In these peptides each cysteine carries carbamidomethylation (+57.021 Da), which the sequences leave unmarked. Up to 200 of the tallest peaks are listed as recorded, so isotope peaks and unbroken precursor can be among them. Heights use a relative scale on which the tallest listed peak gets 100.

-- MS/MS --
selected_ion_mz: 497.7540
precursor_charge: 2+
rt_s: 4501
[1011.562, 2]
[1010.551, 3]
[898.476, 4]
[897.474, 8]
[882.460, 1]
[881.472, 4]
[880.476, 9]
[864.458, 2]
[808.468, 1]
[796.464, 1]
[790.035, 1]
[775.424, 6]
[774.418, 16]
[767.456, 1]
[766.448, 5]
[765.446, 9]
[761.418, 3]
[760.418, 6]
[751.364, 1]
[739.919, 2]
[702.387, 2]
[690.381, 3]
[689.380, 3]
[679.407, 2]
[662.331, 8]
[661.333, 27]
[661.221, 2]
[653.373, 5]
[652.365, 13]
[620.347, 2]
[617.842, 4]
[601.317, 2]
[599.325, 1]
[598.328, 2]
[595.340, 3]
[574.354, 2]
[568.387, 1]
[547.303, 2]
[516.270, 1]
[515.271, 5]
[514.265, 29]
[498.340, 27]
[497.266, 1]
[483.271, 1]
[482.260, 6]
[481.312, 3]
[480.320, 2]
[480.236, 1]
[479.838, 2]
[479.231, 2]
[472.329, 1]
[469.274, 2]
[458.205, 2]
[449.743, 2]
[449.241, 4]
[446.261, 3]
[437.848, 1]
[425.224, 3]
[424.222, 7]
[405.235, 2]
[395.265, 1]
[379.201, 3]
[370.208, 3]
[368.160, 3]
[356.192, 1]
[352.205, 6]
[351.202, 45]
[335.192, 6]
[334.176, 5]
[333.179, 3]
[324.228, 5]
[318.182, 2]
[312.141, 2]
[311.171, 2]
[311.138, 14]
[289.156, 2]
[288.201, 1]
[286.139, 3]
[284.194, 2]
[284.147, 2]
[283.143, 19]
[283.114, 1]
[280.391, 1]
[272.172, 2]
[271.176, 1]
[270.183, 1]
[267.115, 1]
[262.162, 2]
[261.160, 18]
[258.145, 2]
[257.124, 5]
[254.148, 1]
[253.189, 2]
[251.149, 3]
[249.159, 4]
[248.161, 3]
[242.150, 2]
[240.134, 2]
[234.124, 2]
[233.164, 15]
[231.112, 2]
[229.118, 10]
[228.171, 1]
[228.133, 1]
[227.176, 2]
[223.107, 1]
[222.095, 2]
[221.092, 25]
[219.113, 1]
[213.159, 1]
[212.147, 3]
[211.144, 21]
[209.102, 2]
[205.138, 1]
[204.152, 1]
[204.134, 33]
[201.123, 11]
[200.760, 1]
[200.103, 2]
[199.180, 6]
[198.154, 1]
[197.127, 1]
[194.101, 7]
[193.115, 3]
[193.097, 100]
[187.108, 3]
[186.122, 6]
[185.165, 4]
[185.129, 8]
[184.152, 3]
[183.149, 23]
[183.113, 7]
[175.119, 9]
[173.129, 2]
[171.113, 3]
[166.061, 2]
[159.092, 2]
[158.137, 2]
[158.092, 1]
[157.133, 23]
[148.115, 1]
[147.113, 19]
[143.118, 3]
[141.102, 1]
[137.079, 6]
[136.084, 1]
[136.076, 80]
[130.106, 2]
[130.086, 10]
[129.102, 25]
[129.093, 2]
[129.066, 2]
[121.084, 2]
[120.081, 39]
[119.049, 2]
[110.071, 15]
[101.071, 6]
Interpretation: GYLFYFGK
Estimated confidence: very strong
Calculated mass: 993.4960 Da; Precursor error: -2.6 ppm; Matched intensity: 58%; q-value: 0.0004; Protein match: Leukemia inhibitory factor receptor (LIFR, P42702); Location: 758-765; Taxon: Homo sapiens; Precursor neutral mass: 993.493 Da
Labelled peaks: imm. F (120.08), imm. F+i (121.08), y1-18 (129.10), y1-17 (130.09), y1-18+i (130.11), imm. Y (136.08), imm. Y+i (137.08), y1 (147.11), y1+i (148.12), y2-18 (186.12), y2-17 (187.11), a2 (193.10), a2+i (194.10), y2 (204.13), y2+i (205.14), b2 (221.09), b2+i (222.10), int LF-28 (233.16), int LF (261.16), int LF+i (262.16), int FY-28 (283.14), int FY-28+i (284.15), int FY (311.14), int FY+i (312.14), b3 (334.18), y3 (351.20), y3+i (352.21), int YFG (368.16), y6-17^2 (379.20), int YLF (424.22), int YLF+i (425.22), int FYF (458.21), y4 (514.27), y4+i (515.27), y4+2i (516.27), y5 (661.33), y5+i (662.33), y6 (774.42), y6+i (775.42)

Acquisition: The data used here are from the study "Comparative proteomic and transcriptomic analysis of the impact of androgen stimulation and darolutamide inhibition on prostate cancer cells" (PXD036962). The sample derives from Homo sapiens. Conditions of this sample: strain: VCaP; material: prostate cancer cell line. Digestion: trypsin. Instrument: Q Exactive Plus; fragmentation: HCD.